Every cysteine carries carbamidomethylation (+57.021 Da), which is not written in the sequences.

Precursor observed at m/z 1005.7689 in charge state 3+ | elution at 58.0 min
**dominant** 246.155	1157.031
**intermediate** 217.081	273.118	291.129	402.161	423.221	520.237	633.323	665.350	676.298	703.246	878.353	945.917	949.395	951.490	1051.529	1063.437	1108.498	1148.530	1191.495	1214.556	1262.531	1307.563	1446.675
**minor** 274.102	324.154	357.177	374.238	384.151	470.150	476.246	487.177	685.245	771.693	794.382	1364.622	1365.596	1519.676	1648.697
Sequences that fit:
* TDGQGEDPPEVLEEEKAQNASDGNSGDAR, almost certain
Modified residues: none | Molecular formula: C119H187N37O55 | Matched intensity: 74% | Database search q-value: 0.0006 | From protein: Immunity-related GTPase family Q protein (Irgq, Q8VIM9) | Precursor neutral mass: 3014.285 Da
Peak identities:
217.081,b(2)
246.155,y(2)
273.118,internal NAS
274.102,b(3)
324.154,internal PPE
384.151,b(4)-18
402.161,b(4)
423.221,internal PPEV
665.350,internal PPEVLE
676.298,y(7)
685.245,b(7)-18
703.246,b(7)
878.353,y(9)
945.917,y(18)^2
949.395,y(10)
1063.437,y(11)
1108.498,y(21)^2
1157.031,y(22)^2
1191.495,y(12)
1214.556,y(23)^2
1262.531,y(13)
1307.563,y(25)^2
1519.676,y(15)
1648.697,y(16)

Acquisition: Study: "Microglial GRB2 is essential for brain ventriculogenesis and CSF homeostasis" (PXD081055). Sample source (organism): Mus musculus. Experimental condition: material: whole brain; genotype: wild type (Grb2 fl/fl control). The sample was digested using trypsin. Fragment spectra were generated by HCD and measured on Q Exactive Plus.